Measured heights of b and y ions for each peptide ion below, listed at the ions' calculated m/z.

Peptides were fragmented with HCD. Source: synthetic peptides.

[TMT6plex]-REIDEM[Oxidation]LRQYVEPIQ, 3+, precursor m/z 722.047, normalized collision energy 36
[
m=147.076;h=999 "y1",
m=258.161;h=20 "b2^2",
m=260.160;h=140 "y2",
m=357.213;h=180 "y3",
m=372.216;h=260 "b4^2",
m=386.271;h=50 "b1",
m=436.737;h=40 "b5^2",
m=515.314;h=20 "b2",
m=573.319;h=20 "y9^2",
m=628.398;h=10 "b3",
m=644.848;h=30 "b8^2",
m=708.877;h=20 "b9^2",
m=743.425;h=240 "b4",
m=790.409;h=110 "b10^2",
m=839.943;h=100 "b11^2",
m=872.468;h=619 "b5",
m=904.464;h=529 "b12^2",
m=952.991;h=50 "b13^2",
m=1009.533;h=40 "b14^2"
]

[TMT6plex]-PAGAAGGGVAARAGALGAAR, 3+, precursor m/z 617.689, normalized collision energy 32
[
m=175.119;h=709 "y1",
m=374.215;h=129 "y4",
m=398.260;h=306 "b2",
m=455.282;h=97 "b3",
m=526.319;h=177 "b4",
m=583.336;h=467 "b12^2",
m=597.356;h=226 "b5",
m=615.357;h=370 "y7",
m=627.855;h=177 "y15^2",
m=663.373;h=322 "y16^2",
m=682.883;h=242 "b15^2",
m=686.394;h=467 "y8",
m=698.892;h=177 "y17^2",
m=727.403;h=741 "y18^2",
m=739.425;h=258 "b16^2",
m=762.921;h=290 "y19^2",
m=767.936;h=370 "b17^2",
m=768.420;h=693 "b8",
m=803.455;h=806 "b18^2",
m=838.973;h=999 "b19^2",
m=867.489;h=129 "b9"
]

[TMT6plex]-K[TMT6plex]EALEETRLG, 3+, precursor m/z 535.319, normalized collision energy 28
[
m=189.123;h=50 "y2",
m=294.218;h=70 "b1^2",
m=358.739;h=220 "b2^2",
m=394.258;h=130 "b3^2",
m=446.272;h=480 "y4",
m=450.800;h=120 "b4^2",
m=515.321;h=260 "b5^2",
m=575.315;h=90 "y5",
m=579.842;h=999 "b6^2",
m=630.366;h=90 "b7^2",
m=704.357;h=60 "y6",
m=817.441;h=60 "y7",
m=888.479;h=70 "y8"
]

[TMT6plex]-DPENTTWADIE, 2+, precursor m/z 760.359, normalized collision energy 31
[
m=148.060;h=170 "y1",
m=261.145;h=360 "y2",
m=345.197;h=220 "b1",
m=376.171;h=30 "y3",
m=447.209;h=40 "y4",
m=571.292;h=180 "b3",
m=633.288;h=30 "y5",
m=685.335;h=270 "b4",
m=786.383;h=410 "b5",
m=887.431;h=999 "b6",
m=1073.510;h=170 "b7",
m=1144.547;h=180 "b8",
m=1259.574;h=609 "b9"
]

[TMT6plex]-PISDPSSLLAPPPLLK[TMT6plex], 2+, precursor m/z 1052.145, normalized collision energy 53
[
m=327.223;h=100 "b1",
m=376.276;h=390 "y1",
m=440.307;h=370 "b2",
m=489.360;h=190 "y2",
m=527.339;h=200 "b3",
m=602.444;h=50 "y3",
m=639.423;h=20 "y10^2",
m=642.366;h=999 "b4",
m=699.497;h=160 "y4",
m=739.419;h=20 "b5",
m=796.549;h=100 "y5",
m=826.451;h=50 "b6",
m=893.602;h=10 "y6",
m=913.483;h=100 "b7",
m=1026.567;h=30 "b8",
m=1139.651;h=10 "b9"
]

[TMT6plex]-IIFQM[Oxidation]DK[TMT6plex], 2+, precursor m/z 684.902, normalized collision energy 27
[
m=343.254;h=769 "b1",
m=376.276;h=999 "y1",
m=456.338;h=509 "b2",
m=491.303;h=70 "y2",
m=513.778;h=20 "y6^2",
m=603.407;h=170 "b3",
m=638.338;h=140 "y3",
m=731.465;h=130 "b4",
m=766.397;h=120 "y4",
m=878.501;h=40 "b5",
m=913.465;h=280 "y5",
m=993.528;h=300 "b6",
m=1026.549;h=310 "y6"
]

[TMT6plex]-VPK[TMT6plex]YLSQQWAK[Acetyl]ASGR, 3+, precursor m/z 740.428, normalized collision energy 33
[
m=175.119;h=100 "y1",
m=232.140;h=40 "y2",
m=319.172;h=70 "y3",
m=329.239;h=869 "b1",
m=390.210;h=110 "y4",
m=392.278;h=70 "b3^2",
m=473.810;h=170 "b4^2",
m=530.352;h=300 "b5^2",
m=560.315;h=80 "y5",
m=573.868;h=180 "b6^2",
m=631.352;h=220 "y6",
m=637.897;h=190 "b7^2",
m=701.927;h=390 "b8^2",
m=794.966;h=130 "b9^2",
m=817.432;h=200 "y7",
m=830.485;h=150 "b10^2",
m=897.497;h=30 "y13^2",
m=915.538;h=110 "b11^2",
m=945.490;h=120 "y8",
m=946.023;h=999 "y14^2",
m=951.056;h=40 "b12^2",
m=1023.083;h=50 "b14^2",
m=1073.549;h=60 "y9",
m=1160.581;h=90 "y10",
m=1273.665;h=40 "y11",
m=1436.728;h=20 "y12"
]

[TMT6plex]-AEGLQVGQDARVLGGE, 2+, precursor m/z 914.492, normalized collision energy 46
[
m=148.060;h=160 "y1",
m=205.082;h=160 "y2",
m=262.103;h=140 "y3",
m=301.207;h=719 "b1",
m=375.187;h=110 "y4",
m=430.250;h=709 "b2",
m=474.256;h=40 "y5",
m=487.271;h=969 "b3",
m=600.355;h=709 "b4",
m=630.357;h=70 "y6",
m=677.867;h=30 "b11^2",
m=701.394;h=999 "y7",
m=727.402;h=30 "b12^2",
m=728.414;h=819 "b5",
m=816.421;h=30 "y8",
m=827.482;h=180 "b6",
m=884.504;h=80 "b7",
m=1001.501;h=60 "y10",
m=1012.562;h=40 "b8",
m=1100.569;h=40 "y11",
m=1127.589;h=60 "b9",
m=1398.734;h=30 "y14",
m=1527.776;h=20 "y15"
]

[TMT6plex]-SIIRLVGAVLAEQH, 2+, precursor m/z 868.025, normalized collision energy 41
[
m=156.077;h=999 "y1",
m=284.135;h=40 "y2",
m=317.202;h=80 "b1",
m=413.178;h=30 "y3",
m=430.286;h=120 "b2",
m=484.215;h=40 "y4",
m=484.826;h=20 "b7^2",
m=520.345;h=130 "b8^2",
m=543.370;h=60 "b3",
m=569.879;h=210 "b9^2",
m=597.299;h=20 "y5",
m=626.421;h=300 "b10^2",
m=661.940;h=240 "b11^2",
m=699.471;h=70 "b4",
m=726.461;h=160 "b12^2",
m=790.490;h=40 "b13^2",
m=812.556;h=20 "b5",
m=911.624;h=20 "b6",
m=968.645;h=20 "b7",
m=1039.682;h=70 "b8",
m=1138.751;h=90 "b9",
m=1251.835;h=60 "b10",
m=1322.872;h=30 "b11",
m=1451.915;h=120 "b12"
]

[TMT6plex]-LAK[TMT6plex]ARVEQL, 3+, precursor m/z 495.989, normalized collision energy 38
[
m=132.102;h=407 "y1",
m=260.160;h=148 "y2",
m=343.254;h=592 "b1",
m=386.278;h=999 "b3^2",
m=414.291;h=148 "b2",
m=421.797;h=666 "b4^2",
m=499.847;h=185 "b5^2",
m=536.837;h=259 "y7^2",
m=572.356;h=925 "y8^2",
m=613.903;h=518 "b7^2",
m=677.932;h=74 "b8^2",
m=715.410;h=111 "y6"
]

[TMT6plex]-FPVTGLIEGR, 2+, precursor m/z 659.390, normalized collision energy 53
[
m=175.119;h=589 "y1",
m=232.140;h=999 "y2",
m=361.183;h=110 "y3",
m=373.214;h=10 "y7^2",
m=377.239;h=899 "b1",
m=474.291;h=120 "b2",
m=573.360;h=100 "b3",
m=587.351;h=40 "y5",
m=644.373;h=60 "y6",
m=674.407;h=80 "b4",
m=731.429;h=170 "b5",
m=745.420;h=60 "y7",
m=844.489;h=40 "y8",
m=941.541;h=60 "y9"
]

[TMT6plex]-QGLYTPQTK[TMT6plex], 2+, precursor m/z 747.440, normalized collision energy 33
[
m=358.229;h=460 "b1",
m=376.276;h=290 "y1",
m=415.250;h=230 "b2",
m=477.323;h=170 "y2",
m=528.334;h=410 "b3",
m=691.398;h=370 "b4",
m=702.435;h=999 "y4",
m=792.445;h=549 "b5",
m=803.482;h=380 "y5",
m=966.546;h=250 "y6",
m=1017.557;h=90 "b7",
m=1079.630;h=30 "y7",
m=1118.604;h=100 "b8",
m=1136.651;h=330 "y8"
]